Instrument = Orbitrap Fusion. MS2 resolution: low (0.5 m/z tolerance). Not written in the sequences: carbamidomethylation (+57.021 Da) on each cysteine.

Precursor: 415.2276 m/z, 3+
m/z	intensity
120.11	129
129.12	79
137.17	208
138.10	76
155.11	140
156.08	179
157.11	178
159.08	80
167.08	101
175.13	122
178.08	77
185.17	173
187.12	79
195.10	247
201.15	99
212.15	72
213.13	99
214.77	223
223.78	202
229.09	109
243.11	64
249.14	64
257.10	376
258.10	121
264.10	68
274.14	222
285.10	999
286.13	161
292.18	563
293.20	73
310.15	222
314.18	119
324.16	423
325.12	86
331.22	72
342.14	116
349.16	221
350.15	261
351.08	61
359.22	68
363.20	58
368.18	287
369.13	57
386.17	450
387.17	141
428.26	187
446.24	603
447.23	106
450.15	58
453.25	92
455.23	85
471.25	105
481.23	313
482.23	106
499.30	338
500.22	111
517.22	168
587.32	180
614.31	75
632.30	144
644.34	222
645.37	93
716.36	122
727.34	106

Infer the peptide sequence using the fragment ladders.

The precursor has m/z 415.2276 and charge 3+, which gives a neutral mass of 1242.661 Da.

Take water plus a proton (19.018) as the start and read the y series from the C-terminus:
y 155.11: +136.09 = unidentified residues
y 292.18: +137.07 = H
y 349.16: +56.98 = G
y 446.24: +97.08 = P
y 517.22: +70.98 = A
y 632.30: +115.08 = D
How far from the last y ion to MH+? 611.37 = unidentified residues

For the b series, read from the N-terminus and start from a proton (1.007):
b2 285.10: +284.09 = a gap that may be F + H, or H + M(+15.99), or K/Q + R (this step gives no order)
b3 386.17: +101.07 = T
b4 499.30: +113.13 = L/I
b6 727.34: +228.04 = a gap that may be D + L/I, or E + V, or M + P, or N + N (this step gives no order)

Across the two ladders, b 499.30 to the complement of y 632.30: 113.08 = L/I

Result: [gap 284.09]TLLDAPGH[gap 136.09], incomplete where a mass is shown. L stands for leucine or isoleucine, which have the same mass.

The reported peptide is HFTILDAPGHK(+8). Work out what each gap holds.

HF weighs 284.127, for the gap of 284.09.
K(+8) weighs 136.109, for the gap of 136.09.
Total: 1242.660 Da calculated, 1242.661 Da from the precursor.

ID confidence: 99%
Explained peaks:
- y_1+, 155.11
- y_2+, 292.18
- y_3+, 349.16
- y_3++, 175.13
- y_4+, 446.24
- y_4++, 223.78
- y_5+, 517.22
- y_6+, 632.30
- b_2+, 285.10
- b_3+, 386.17
- b_4+, 499.30
- b_6+, 727.34
- y_2-H2O+, 274.14
- y_3-H2O+, 331.22
- y_4-H2O+, 428.26
- y_6-H2O+, 614.31
- b_3-H2O+, 368.18
- b_4-H2O+, 481.23
- a_2+, 257.10
- a_4+ or y_9-H2O++, 471.25
- immonium F, 120.11
- b_3-H2O+ M+1, 369.13
- b_3+ M+1, 387.17
- y_4+ M+1, 447.23
- b_4-H2O+ M+1, 482.23
- b_4+ M+1, 500.22